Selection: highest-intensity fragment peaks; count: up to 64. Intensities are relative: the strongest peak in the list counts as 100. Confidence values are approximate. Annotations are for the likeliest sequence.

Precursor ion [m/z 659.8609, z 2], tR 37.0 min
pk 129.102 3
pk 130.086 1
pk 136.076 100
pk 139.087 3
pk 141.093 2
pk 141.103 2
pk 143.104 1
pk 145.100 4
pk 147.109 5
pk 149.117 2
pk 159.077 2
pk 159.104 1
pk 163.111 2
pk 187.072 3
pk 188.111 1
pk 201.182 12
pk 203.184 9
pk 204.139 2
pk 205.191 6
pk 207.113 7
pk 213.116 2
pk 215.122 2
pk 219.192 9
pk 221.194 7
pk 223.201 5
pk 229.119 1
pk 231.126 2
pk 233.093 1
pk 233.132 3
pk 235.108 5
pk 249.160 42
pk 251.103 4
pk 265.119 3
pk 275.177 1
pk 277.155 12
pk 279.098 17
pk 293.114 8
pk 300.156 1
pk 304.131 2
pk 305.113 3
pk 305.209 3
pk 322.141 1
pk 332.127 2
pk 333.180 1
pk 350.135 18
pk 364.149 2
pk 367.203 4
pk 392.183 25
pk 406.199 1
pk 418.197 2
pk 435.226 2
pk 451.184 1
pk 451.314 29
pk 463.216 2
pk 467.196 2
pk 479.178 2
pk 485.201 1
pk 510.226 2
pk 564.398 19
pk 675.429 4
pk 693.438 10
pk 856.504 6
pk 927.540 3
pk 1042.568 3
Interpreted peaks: 136.076 (imm(Y)) | 249.160 (a(2)) | 451.314 (y(1)) | 392.183 (b(3)) | 564.398 (y(2)) | 350.135 (internal YDA) | 279.098 (internal YD) | 277.155 (b(2)) | 693.438 (y(3)) | 293.114 (internal YE) | 207.113 (internal AY-28) | 856.504 (y(4)) | 235.108 (internal AY) | 675.429 (y(3)-18) | 251.103 (internal YD-28) | 187.072 (internal DA) | 1042.568 (y(6)) | 265.119 (internal YE-28) | 305.209 (tag ion) | 927.540 (y(5)) | 479.178 (internal DAYE) | 463.216 (b(4)) | 159.077 (internal DA-28) | 364.149 (internal AYE)
Rank 1: LYDAYELK(+304.21) (0.99)
Calculated monoisotopic mass: 1317.7123 Da; Precursor mass error: -3.8 ppm; Bond coverage: 6 of 7; Precursor neutral mass: 1317.707 Da

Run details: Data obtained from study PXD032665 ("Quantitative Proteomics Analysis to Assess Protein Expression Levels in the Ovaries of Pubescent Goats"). Sample from Capra hircus. Proteolysis was carried out with trypsin. Acquisition was done on Q Exactive HF.